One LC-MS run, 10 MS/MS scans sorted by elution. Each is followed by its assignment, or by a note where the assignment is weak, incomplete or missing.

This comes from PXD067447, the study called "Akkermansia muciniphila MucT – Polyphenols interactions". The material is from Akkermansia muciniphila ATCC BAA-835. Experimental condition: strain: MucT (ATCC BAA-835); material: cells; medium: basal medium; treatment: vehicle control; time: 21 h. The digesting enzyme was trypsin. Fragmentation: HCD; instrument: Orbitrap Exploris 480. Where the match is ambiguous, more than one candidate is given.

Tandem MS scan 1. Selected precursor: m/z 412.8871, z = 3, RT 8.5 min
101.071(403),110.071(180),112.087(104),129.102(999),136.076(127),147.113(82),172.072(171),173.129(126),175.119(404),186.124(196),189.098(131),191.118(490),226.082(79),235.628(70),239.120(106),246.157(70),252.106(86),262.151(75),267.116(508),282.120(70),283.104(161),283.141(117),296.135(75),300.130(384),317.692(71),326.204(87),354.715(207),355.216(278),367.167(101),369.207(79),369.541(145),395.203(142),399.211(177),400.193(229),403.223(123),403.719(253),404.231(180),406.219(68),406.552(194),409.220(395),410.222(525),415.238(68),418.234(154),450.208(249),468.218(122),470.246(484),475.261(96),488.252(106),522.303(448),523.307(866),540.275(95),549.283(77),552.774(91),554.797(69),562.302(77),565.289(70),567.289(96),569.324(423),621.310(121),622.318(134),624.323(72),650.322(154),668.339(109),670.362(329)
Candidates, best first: {"QANAT(-h2o)VTVAHSR": "high"}
Mods: dehydration on T5
Share of listed intensity explained: 33%
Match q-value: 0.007
Taxon: Akkermansia muciniphila
Peak labels: y(1) (175.119), y(2) (262.151), y(3) (399.211), y(4) (470.246), y(4)++ (235.628), y(5) (569.324), y(6) (670.362), y(11)++ (554.797), b(5) (468.218), b(6) (567.289), b(7) (668.339), b(10)++ (488.252), b(3)-H2O (296.135), b(4)-H2O (367.167), b(5)-H2O (450.208), b(6)-H2O (549.283), b(7)-H2O (650.322), a(1) (101.071), internal-VAHS (395.203), internal-TVAH (409.220), immonium H (110.071), immonium R-NH3 (112.087)

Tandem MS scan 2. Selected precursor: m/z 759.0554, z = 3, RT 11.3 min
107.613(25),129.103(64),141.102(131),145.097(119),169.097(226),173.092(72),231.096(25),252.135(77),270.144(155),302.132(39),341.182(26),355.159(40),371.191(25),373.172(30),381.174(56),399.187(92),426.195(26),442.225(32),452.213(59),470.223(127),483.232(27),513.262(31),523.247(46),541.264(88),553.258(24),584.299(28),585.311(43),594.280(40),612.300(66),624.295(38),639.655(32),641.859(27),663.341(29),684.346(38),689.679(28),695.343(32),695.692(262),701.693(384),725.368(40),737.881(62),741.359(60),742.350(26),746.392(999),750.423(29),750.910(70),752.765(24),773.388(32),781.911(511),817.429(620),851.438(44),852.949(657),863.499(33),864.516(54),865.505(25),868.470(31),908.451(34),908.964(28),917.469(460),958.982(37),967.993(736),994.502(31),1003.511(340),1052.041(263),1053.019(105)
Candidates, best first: {"TAPATEAAAPAQAQQPATGGRGPR": "high"}
Mods: none
Share of listed intensity explained: 81%
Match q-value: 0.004
Taxon: Akkermansia muciniphila
Peak labels: y(9) (868.470), y(15)++ (746.392), y(16)++ (781.911), y(17)++ (817.429), y(18)++ (852.949), y(19)++ (917.469), y(20)++ (967.993), y(21)++ (1003.511), y(22)++ (1052.041), y(22)+++ (701.693), b(2) (173.092), b(3) (270.144), b(4) (341.182), b(5) (442.225), y(15)-NH3++ (737.881), y(19)-NH3++ (908.964), y(20)-H2O++ (958.982), y(21)-H2O++ (994.502), b(3)-H2O (252.135), b(6)-H2O (553.258), b(7)-H2O (624.295), b(8)-H2O (695.343), a(2) (145.097), internal-AP-CO (141.102), internal-AP (169.097), internal-TE (231.096), internal-ATE (302.132), internal-ATEA (373.172), internal-PATE (399.187), internal-PATEA (470.223), internal-PATEAA (541.264)

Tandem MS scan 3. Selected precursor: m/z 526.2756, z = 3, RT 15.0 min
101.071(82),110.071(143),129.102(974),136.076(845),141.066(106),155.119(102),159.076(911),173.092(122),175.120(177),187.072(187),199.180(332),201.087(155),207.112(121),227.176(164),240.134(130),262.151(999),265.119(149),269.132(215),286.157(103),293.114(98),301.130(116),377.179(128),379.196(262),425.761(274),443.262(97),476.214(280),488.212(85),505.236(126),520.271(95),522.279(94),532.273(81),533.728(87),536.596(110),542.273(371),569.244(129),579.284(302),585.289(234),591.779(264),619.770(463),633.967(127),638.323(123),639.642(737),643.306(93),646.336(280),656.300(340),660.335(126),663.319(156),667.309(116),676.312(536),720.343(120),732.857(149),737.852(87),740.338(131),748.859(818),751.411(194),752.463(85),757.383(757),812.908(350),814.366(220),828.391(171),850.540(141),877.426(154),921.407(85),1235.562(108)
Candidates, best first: {"(+26)-MKTFSAKPQEVER": "low"}
Peak labels: y(1) (175.120), y(4) (532.273), y(5) (660.335), y(6) (757.383), y(6)++ (379.196), y(9)++ (522.279), y(11)++ (646.336), b(2) (286.157), y(5)-NH3 (643.306), b(2)-NH3 (269.132), b(10)-NH3++ (579.284), precursor-H2O+++ (520.271), immonium Q (101.071)

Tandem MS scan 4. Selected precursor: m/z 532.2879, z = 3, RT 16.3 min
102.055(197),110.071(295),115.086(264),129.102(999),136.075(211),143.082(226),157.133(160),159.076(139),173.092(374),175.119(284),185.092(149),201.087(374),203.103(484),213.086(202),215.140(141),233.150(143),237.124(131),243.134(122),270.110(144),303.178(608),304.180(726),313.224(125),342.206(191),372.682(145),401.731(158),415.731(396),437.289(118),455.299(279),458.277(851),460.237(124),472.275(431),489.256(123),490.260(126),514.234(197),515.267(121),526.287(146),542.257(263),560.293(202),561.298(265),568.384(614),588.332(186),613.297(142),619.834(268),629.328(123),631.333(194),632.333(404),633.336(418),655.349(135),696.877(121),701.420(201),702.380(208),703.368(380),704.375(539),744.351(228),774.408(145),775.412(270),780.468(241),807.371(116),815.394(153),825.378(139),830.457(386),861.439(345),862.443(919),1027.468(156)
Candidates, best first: {"AALKALPDAGTGKDT(-h2o)PS": "very low", "AALKALPDAGT(-h2o)GKDTPS": "very low"}
Same sequence; the site is what is uncertain.
Peak labels, taking the likeliest candidate: y(2) (203.103), y(8) (744.351), y(8)++ (372.682), y(9) (815.394), y(11) (1027.468), y(11)++ (514.234), b(2) (143.082), b(5) (455.299), b(6) (568.384), b(8) (780.468), b(14)++ (655.349), b(15)++ (696.877), y(2)-H2O (185.092), b(5)-H2O (437.289), a(2) (115.086), precursor-H2O+++ (526.287), internal-ALK (313.224)

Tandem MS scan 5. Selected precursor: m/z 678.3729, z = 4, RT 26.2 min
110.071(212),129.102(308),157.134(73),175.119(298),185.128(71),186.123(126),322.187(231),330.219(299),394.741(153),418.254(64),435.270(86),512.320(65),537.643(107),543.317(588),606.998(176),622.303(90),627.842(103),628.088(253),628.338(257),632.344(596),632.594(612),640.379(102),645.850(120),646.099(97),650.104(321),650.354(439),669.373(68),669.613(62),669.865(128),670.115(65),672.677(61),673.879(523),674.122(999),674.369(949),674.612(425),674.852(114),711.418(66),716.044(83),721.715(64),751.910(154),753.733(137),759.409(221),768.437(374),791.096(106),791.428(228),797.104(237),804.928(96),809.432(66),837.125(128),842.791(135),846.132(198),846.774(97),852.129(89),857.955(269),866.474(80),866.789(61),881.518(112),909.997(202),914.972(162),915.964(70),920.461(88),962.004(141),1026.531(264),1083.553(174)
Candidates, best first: {"RILEQAGINPDIRTGQLTDEQLTK isolated at M+1": "high"}
Mods: none
Share of listed intensity explained: 15%
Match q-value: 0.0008
Taxon: Akkermansia muciniphila
Peak labels: y(13)++ (751.910), y(14)++ (809.432), y(15)++ (857.955), y(16)++ (914.972), b(4) (512.320), b(5) (640.379), b(6) (711.418), b(7) (768.437), b(8) (881.518), y(1)-H2O (129.102), y(19)-H2O++ (1026.531)

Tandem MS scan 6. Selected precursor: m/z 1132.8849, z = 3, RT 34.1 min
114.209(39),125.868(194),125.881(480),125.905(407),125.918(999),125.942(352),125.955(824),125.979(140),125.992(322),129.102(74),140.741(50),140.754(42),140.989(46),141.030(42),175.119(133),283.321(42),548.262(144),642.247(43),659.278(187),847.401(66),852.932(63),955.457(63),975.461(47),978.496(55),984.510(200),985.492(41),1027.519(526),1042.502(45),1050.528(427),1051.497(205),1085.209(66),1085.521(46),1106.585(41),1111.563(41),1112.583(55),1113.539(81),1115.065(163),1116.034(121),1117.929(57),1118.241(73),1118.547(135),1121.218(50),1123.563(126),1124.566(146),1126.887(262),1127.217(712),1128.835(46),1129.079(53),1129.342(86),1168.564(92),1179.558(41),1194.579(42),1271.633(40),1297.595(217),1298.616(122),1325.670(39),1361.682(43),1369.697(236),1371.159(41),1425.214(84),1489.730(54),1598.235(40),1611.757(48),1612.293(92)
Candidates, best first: {"SGGDEGRPVALEEPGQNPVSAAFRQVAEQC(pam)AR": "low"}
Peak labels: y(1) (175.119), y(4) (548.262), y(7) (847.401), y(8) (975.461), y(19)++ (1050.528), y(20)++ (1115.065), y(21)++ (1179.558), y(23)++ (1271.633), y(25)++ (1369.697), b(7) (659.278), b(12) (1168.564), b(13) (1297.595), b(28)++ (1425.214), b(31)++ (1611.757), y(9)-H2O (1113.539), y(13)-H2O (1489.730), b(7)-NH3 (642.247), b(22)-NH3++ (1051.497), precursor-H2O+++ (1126.887), precursor-NH3+++ (1127.217)

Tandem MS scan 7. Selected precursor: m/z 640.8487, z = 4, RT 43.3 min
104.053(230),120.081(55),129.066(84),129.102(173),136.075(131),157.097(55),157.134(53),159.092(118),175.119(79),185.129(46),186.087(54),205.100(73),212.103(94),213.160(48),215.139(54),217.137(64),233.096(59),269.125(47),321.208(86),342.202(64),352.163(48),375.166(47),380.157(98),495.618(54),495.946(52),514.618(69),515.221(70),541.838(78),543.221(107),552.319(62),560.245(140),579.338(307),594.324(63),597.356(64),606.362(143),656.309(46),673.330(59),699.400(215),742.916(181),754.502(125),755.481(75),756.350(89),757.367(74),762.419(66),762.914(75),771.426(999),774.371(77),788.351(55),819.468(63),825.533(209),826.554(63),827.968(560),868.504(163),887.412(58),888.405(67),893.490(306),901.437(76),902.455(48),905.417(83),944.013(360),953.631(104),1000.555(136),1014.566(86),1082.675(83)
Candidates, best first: {"AGGPNYLTMLGSWEEKALPQKLR isolated at M+1": "high"}
Mods: none
Share of listed intensity explained: 77%
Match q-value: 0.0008
Taxon: Akkermansia muciniphila
Peak labels: y(1) (175.119), y(5)++ (321.208), y(6) (754.502), y(7) (825.533), y(8) (953.631), y(9) (1082.675), y(9)++ (541.838), y(10)++ (606.362), y(11)++ (699.400), y(12)++ (742.916), y(12)+++ (495.618), y(13)++ (771.426), y(13)+++ (514.618), y(14)++ (827.968), y(14)+++ (552.319), y(15)++ (893.490), y(16)++ (944.013), y(17)++ (1000.555), y(20)++++ (594.324), b(2) (129.066), b(3) (186.087), b(6) (560.245), b(7) (673.330), b(8) (774.371), b(9) (905.417), y(10)-H2O++ (597.356), y(13)-H2O++ (762.419), y(13)-NH3++ (762.914), b(5)-NH3 (380.157), b(6)-NH3 (543.221), b(7)-NH3 (656.309), b(9)-H2O (887.412), b(9)-NH3 (888.405), internal-AL-CO (157.134), internal-AL (185.129), internal-TM-CO (205.100), internal-PN (212.103), internal-LT (215.139), internal-TM (233.096), internal-GPN (269.125), internal-PNY (375.166), immonium M (104.053), immonium Y (136.075), immonium W (159.092)

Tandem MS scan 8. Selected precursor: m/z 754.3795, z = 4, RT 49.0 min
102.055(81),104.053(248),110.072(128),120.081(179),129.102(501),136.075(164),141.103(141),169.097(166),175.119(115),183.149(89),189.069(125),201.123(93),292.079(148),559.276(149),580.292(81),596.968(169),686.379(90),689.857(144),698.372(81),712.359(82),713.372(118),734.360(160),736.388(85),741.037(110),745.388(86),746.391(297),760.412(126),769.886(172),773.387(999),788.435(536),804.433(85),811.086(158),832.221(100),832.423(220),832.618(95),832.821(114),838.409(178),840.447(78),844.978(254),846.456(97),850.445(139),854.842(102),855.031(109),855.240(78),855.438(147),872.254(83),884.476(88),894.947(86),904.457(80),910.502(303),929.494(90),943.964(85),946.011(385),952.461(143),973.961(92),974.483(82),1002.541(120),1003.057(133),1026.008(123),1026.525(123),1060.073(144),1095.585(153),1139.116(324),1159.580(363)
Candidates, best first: {"MGCASSSLSADLAMLGFQVERLKTGTSPR isolated at M+1": "high"}
Mods: none
Share of listed intensity explained: 31%
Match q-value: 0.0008
Taxon: Akkermansia muciniphila
Peak labels: y(1) (175.119), y(12)++ (686.379), y(14)++ (788.435), y(15)++ (844.978), y(16)++ (910.502), y(17)++ (946.011), y(18)++ (1002.541), y(19)++ (1060.073), y(20)++ (1095.585), y(21)++ (1139.116), y(25)+++ (884.476), b(2) (189.069), b(3) (292.079), immonium E (102.055), immonium M (104.053), immonium F (120.081)

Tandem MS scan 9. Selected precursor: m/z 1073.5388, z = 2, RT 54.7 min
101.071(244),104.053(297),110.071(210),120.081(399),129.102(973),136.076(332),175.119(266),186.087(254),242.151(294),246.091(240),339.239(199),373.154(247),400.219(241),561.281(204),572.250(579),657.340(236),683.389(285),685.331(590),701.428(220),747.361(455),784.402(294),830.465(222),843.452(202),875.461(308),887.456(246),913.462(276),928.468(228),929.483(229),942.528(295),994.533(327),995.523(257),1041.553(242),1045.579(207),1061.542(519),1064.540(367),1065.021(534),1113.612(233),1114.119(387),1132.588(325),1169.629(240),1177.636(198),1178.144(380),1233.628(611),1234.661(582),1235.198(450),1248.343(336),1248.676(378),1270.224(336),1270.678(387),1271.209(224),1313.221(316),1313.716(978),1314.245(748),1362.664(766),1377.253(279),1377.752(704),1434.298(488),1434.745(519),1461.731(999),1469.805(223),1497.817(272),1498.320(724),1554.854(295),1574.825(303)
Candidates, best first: {"(+26)-CKDAGAIVETAWKWMTGPR": "moderate"}
Peak labels: y(1) (175.119), y(5) (561.281), y(6) (747.361), y(7) (875.461), y(8) (1061.542), y(9) (1132.588), y(10) (1233.628), y(11) (1362.664), y(12) (1461.731), y(13) (1574.825), y(16)++ (887.456), b(3) (373.154), b(6) (572.250), b(7) (685.331), b(8) (784.402), b(9) (913.462), a(7) (657.340), precursor-H2O++ (1064.540), precursor-NH3++ (1065.021), internal-GAI (242.151), immonium M (104.053)

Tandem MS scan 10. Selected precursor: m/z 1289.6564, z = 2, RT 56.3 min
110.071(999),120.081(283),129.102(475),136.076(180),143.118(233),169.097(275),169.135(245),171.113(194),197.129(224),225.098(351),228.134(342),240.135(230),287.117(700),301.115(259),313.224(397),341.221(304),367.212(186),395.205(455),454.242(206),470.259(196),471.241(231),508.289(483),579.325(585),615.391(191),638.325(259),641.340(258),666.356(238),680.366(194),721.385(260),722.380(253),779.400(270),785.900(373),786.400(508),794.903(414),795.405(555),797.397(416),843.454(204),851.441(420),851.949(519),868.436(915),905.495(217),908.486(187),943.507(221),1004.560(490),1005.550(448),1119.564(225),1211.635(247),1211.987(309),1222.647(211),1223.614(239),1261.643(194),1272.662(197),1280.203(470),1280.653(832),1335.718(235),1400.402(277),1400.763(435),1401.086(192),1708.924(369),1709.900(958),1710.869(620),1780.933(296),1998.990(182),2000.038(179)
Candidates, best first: {"HSGLLASMAPEFLETLLQ(deam)SAAAYR isolated at M+1": "high"}
Mods: deamidation on Q18
Share of listed intensity explained: 36%
Taxon: Akkermansia muciniphila
Peak labels: y(6) (638.325), y(11) (1223.614), y(15) (1709.900), y(16) (1780.933), y(18) (1998.990), b(2) (225.098), b(4) (395.205), b(5) (508.289), b(6) (579.325), b(7) (666.356), b(8) (797.397), b(9) (868.436), y(23)-H2O++ (1211.635), a(4) (367.212), precursor-NH3++ (1280.653), immonium H (110.071), immonium F (120.081), immonium Y (136.076)